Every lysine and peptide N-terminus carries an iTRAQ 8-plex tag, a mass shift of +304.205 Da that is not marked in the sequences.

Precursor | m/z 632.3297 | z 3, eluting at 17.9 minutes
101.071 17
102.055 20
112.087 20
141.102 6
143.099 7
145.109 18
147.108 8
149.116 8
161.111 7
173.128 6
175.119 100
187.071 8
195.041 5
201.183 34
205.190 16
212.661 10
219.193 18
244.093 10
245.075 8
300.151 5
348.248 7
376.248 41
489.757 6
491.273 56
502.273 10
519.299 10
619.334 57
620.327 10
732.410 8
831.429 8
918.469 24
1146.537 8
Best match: ADQIADESLESTRR
Conf.: 50%
Not ruled out: ADQLADESLESTRR 50%
I/L variants: identical fragment masses.
Precursor neutral mass: 1893.967 Da
Identified fragments (top candidate):
ion	m/z
immonium Q	101.071
immonium E	102.055
immonium R-NH3	112.087
y1	175.119
internal-AD	187.071
internal-DQ	244.093
internal-DE	245.075
a1	348.248
b1	376.248
b2	491.273
y4-NH3	502.273
y4	519.299
b3	619.334
b4	732.410
y7-NH3	831.429
b6	918.469
y10-NH3	1146.537

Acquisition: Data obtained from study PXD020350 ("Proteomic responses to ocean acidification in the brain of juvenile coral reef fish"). The sample derives from Acanthochromis polyacanthus. Sample details: material: whole brain; time: juvenile, 5 weeks old; extract: protein, tryptic peptides, SCX fractionated; mixed channels: control and elevated CO2 (short-term, long-term, inter-generational) for sensitive and tolerant parental phenotypes. Digestion of the proteins employed trypsin. The spectra were recorded on Q Exactive HF.